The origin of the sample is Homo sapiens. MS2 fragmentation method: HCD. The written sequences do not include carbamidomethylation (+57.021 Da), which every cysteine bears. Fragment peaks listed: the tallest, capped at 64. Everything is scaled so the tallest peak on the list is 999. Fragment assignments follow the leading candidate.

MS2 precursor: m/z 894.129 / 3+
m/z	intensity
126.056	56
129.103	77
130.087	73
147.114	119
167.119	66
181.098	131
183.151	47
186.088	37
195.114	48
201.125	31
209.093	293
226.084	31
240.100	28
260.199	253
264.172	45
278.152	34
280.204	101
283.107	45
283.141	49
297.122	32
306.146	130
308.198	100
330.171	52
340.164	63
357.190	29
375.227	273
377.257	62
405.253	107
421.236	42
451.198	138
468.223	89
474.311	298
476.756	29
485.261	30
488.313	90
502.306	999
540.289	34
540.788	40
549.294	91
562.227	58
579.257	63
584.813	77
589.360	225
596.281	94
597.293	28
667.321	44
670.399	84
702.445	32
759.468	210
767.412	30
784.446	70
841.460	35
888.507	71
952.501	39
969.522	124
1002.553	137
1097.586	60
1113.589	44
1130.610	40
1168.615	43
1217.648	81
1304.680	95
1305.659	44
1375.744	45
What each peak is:
m/z 502.31: internal PPPPI
m/z 209.09: b2
m/z 375.23: y3
m/z 260.20: y2
m/z 589.36: y5
m/z 759.47: y7
m/z 1002.55: y9
m/z 181.10: a2
m/z 306.15: b3
m/z 147.11: y1
m/z 405.25: internal PPPI
m/z 308.20: internal PPI
m/z 1304.68: y12
m/z 596.28: internal PANGQQ
m/z 488.31: y4
m/z 468.22: internal PANGQ
m/z 1217.65: y11
m/z 129.10: y1-H2O
m/z 130.09: y1-NH3
m/z 888.51: y8
m/z 340.16: internal PANG
m/z 330.17: internal TID
m/z 283.14: internal PAN
m/z 1113.59: y10-NH3
m/z 1305.66: b13
m/z 1130.61: y10
m/z 278.15: a3
m/z 702.45: y6
Interpretation: (pyro)-QPPPPPIPANGQQASSQNEGLTIDLK
Confidence: 99%
Mods: cyclisation to pyroglutamate on the N-terminus; Bonds covered: 15 of 25; Precursor neutral mass: 2679.365 Da; Residues the ladder does not order: Q1-P2, P4-Q13